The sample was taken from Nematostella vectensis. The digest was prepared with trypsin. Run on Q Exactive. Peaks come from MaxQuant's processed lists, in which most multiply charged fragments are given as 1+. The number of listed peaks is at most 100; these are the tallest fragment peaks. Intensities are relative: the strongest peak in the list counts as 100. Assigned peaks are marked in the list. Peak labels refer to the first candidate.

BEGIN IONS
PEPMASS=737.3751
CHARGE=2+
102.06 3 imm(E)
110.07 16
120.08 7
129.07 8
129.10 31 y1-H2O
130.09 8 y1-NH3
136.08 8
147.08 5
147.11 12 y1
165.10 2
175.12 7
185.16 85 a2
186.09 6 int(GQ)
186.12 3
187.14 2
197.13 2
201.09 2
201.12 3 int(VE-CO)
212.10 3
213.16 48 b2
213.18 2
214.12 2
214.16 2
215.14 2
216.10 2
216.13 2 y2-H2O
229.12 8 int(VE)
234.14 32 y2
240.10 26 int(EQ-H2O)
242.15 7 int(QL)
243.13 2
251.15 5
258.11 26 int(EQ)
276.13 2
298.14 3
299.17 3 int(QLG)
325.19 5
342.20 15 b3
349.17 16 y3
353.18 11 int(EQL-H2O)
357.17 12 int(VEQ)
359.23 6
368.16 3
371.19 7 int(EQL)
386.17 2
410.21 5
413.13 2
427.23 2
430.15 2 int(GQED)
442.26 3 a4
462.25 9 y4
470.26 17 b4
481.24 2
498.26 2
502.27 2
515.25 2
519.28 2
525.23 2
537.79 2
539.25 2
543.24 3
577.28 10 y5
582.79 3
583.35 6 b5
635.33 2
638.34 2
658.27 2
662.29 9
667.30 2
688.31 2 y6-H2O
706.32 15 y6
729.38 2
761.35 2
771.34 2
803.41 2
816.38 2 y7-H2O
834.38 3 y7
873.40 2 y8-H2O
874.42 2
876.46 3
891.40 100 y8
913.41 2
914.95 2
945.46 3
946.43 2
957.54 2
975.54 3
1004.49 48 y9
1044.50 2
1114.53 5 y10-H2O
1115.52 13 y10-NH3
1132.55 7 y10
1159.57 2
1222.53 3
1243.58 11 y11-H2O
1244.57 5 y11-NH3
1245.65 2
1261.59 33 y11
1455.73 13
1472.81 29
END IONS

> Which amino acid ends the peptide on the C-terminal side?
Lysine, symbol K.

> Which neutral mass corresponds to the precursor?
Evaluating 2 × (m/z − 1.00728) gives 1472.736 Da.

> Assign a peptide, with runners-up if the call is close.
IVEQLGQEDIDSK
Assignment confidence: firm, 99%

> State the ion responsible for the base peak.
m/z: 891.40 | Ion: y8 | Description: the last 8 residues (GQEDIDSK), charge 1+

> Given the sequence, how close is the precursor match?
By calculation the m/z is 737.3752, which means an error of -0.1 ppm.

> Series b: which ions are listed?
b2, b3, b4 and b5.